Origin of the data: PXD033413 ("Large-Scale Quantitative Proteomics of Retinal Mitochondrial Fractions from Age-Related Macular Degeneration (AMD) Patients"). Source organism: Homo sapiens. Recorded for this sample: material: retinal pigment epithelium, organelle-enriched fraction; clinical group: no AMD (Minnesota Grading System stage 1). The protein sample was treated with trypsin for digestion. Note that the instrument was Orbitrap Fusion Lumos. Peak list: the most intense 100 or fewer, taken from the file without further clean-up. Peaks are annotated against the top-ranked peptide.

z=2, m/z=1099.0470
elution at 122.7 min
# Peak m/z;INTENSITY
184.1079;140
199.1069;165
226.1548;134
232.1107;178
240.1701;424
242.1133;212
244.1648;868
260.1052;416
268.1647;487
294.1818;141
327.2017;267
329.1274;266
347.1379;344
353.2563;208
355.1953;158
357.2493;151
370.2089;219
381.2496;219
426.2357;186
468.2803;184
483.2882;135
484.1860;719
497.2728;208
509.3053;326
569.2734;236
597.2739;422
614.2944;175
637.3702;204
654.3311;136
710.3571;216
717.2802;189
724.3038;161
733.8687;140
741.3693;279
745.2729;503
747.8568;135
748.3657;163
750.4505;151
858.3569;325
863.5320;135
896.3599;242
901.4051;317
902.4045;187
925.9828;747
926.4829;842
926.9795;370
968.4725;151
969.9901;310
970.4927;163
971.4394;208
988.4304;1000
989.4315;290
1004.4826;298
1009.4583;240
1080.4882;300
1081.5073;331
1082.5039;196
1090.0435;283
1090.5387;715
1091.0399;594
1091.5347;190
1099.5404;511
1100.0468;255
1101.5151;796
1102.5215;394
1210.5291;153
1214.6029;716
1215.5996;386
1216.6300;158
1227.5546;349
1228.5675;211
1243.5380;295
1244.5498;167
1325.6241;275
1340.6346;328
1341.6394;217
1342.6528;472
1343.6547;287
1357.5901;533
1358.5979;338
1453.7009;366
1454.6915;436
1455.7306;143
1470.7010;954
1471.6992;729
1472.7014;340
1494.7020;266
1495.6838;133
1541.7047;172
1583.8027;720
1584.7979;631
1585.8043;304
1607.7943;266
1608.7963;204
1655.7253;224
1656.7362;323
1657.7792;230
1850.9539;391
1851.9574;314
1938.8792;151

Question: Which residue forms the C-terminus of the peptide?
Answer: K, lysine.

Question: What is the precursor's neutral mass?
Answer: Take the m/z, subtract 1.00728, multiply what remains by 2, and you get 2196.079 Da.

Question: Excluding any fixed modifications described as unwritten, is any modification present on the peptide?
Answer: Yes. Present: carbamidomethylation on C13 and carbamidomethylation on C15.

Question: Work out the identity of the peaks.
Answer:
988.43 y8
1470.70 y12
244.16 y2
926.48 y16^2+ isotope
1101.52 y9
925.98 y16^2+
1471.70 y12 isotope
1583.80 y13
484.19 b5-17
1214.60 y10
1090.54 parent-17^2+
1584.80 y13 isotope
1091.04 parent-17^2+ isotope
268.16 PGI internal
1342.65 y11
597.27 b6-17
260.11 b2
1102.52 y9 isotope
1850.95 y16
1215.60 y10 isotope
926.98 y16^2+ 2nd isotope
1453.70 y12-17
347.14 b3
1472.70 y12 2nd isotope
509.31 PGIIQ internal
901.41 y7
1851.96 y16 isotope
1585.80 y13 2nd isotope
989.43 y8 isotope
1343.65 y11 isotope
1090.04 parent-18^2+
741.37 y6
1325.62 y11-17
329.13 b3-18
370.21 IQQ internal
381.25 PGII internal
710.36 b7-17
242.11 SPG internal
1091.53 parent-17^2+ 2nd isotope
902.40 y7 isotope
232.11 a2
614.29 b6
355.20 SPGI internal
357.25 y3
968.47 b17-18^2+
654.33 y5
483.29 IIQQ internal
226.15 y2-18

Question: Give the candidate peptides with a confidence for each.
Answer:
1) QMSPGIIQQLLSC(cam)SC(cam)HLPK - very strong

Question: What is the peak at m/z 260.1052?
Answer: That's b2 at m/z 260.1052, in other words the first 2 residues (QM), charge 1+.